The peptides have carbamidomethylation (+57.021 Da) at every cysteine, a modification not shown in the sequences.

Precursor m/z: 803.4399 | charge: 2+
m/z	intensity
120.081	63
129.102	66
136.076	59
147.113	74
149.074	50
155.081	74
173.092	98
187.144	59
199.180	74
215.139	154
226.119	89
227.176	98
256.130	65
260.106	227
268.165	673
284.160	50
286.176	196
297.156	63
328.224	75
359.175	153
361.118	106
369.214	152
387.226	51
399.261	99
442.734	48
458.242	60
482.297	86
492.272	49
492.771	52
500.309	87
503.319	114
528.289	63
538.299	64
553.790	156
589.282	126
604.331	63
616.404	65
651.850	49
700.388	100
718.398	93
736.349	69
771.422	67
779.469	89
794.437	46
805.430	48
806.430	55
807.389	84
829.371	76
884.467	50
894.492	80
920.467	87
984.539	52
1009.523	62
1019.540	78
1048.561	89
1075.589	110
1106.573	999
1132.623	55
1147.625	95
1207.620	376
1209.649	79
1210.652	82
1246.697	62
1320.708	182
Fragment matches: 147.113 = y_1 +K; 503.319 = y_5; 616.404 = y_6 +L; 779.469 = y_7 +Y; 894.492 = y_8 +D; 1009.523 = y_9 +D; 1106.573 = y_10 +P; 553.790 = y_10^2+; 1207.620 = y_11 +T; 1320.708 = y_12 +L; 173.092 = b_2 +AT; 286.176 = b_3 +I; 399.261 = b_4 +L; 500.309 = b_5 +T; 129.102 = y_1-H2O; 651.850 = y_12-H2O^2+; 155.081 = b_2-H2O; 268.165 = b_3-H2O; 482.297 = b_5-H2O; 794.437 = parent-H2O^2+; 187.144 = internal TI-CO; 199.180 = internal IL-CO; 215.139 = internal TI; 227.176 = internal IL; 328.224 = internal TIL; 136.076 = Imm-Y
Peptide candidates: {"ATILTPDDYLGSVLK": "99%"}
Chemical formula: C73H120N16O24
Calculated mass: 1604.8661 Da
Precursor error: -0.6 ppm
Intensity explained: 58%
Cleavages seen: 10 of 14
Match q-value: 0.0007

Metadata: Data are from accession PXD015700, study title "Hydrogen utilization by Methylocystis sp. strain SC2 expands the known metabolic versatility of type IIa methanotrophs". The sample was obtained from Methylocystis hydrogenophila. Sample conditions: strain: SC2; material: cells. Digestion of the proteins employed trypsin. Tandem mass spectra were obtained on Q Exactive.